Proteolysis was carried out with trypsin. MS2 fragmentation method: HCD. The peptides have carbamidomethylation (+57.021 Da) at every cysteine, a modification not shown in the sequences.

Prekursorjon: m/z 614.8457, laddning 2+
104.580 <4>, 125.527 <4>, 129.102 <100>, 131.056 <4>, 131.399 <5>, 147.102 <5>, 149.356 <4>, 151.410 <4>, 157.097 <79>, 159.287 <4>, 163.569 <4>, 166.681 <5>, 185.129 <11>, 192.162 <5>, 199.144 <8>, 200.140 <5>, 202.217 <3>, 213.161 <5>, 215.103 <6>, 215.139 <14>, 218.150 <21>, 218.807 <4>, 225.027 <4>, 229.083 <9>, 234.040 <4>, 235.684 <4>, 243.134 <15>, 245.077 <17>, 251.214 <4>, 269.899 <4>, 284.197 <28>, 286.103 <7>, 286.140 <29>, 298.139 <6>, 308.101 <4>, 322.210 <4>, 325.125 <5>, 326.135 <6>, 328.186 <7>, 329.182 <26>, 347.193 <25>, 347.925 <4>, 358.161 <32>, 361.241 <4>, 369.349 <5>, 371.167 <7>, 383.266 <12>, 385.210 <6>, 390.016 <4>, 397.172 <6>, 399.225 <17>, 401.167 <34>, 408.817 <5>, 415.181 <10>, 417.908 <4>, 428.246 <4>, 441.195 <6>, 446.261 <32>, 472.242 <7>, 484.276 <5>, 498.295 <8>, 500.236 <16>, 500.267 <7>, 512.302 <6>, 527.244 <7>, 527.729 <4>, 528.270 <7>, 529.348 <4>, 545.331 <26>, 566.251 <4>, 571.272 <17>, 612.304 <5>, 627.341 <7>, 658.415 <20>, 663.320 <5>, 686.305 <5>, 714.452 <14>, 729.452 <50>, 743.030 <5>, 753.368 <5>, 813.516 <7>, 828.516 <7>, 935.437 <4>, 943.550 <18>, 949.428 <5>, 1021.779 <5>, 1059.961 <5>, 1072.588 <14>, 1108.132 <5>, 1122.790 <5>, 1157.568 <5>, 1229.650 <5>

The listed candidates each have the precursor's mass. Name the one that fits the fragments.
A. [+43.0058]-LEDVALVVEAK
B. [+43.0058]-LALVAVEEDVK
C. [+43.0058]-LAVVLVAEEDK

A fits best. Matched b and y ions: 14 for A, 2 for B and 2 for C.

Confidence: confident
Peaks accounted for:
- 129.102: a1
- 157.097: b1
- 185.129: int. AL
- 199.144: int. VV
- 200.140: y2-H2O
- 213.161: int. LV
- 215.103: int. DV
- 218.150: y2
- 245.077: int. ED
- 284.197: int. VAL
- 286.140: b2
- 328.186: int. VVE
- 329.182: y3-H2O
- 347.193: y3
- 383.266: int. VALV
- 399.225: int. DVAL
- 401.167: b3
- 415.181: int. EDVA
- 428.246: y4-H2O
- 446.261: y4
- 472.242: a4
- 500.236: b4
- 545.331: y5
- 571.272: b5
- 658.415: y6
- 729.452: y7
- 828.516: y8
- 943.550: y9
- 1072.588: y10